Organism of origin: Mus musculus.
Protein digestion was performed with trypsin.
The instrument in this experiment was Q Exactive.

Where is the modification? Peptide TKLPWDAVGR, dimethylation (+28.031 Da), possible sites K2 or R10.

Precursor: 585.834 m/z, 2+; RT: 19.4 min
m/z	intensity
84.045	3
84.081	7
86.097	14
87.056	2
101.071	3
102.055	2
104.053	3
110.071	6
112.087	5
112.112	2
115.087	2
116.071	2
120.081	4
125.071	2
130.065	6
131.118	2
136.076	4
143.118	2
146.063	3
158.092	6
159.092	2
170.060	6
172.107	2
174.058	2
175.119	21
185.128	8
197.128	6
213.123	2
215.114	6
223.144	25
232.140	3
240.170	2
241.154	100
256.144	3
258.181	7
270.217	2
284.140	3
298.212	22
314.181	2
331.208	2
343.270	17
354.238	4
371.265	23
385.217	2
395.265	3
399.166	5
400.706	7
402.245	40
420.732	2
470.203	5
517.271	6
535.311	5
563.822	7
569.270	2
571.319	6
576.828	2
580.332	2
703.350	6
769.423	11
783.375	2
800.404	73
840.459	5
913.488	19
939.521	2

K2 accounts for b3 at 371.265, y4 at 402.245 and y7 at 800.404, which R10 cannot do. The modification is located at K2, i.e. TK(me2)LPWDAVGR.

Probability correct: 90%
Labelled peaks: 86.10 -> imm L/I, 112.09 -> imm R-NH3, 158.09 -> y1-NH3, 159.09 -> imm W, 175.12 -> y1, 215.11 -> y2-NH3, 232.14 -> y2, 240.17 -> b2-H2O, 241.15 -> b2-NH3, 256.14 -> int(PW-CO), 258.18 -> b2, 270.22 -> int(K(me2)L), 284.14 -> int(PW), 314.18 -> y3-NH3, 331.21 -> y3, 343.27 -> a3, 354.24 -> b3-NH3, 371.27 -> b3, 385.22 -> b6^2, 399.17 -> int(PWD), 400.71 -> y7^2, 402.25 -> y4, 420.73 -> b7^2, 470.20 -> int(PWDA), 517.27 -> y5, 535.31 -> y9^2, 569.27 -> int(PWDAV), 576.83 -> prec-H2O^2, 703.35 -> y6, 769.42 -> b6, 783.38 -> y7-NH3, 800.40 -> y7, 840.46 -> b7, 913.49 -> y8, 939.52 -> b8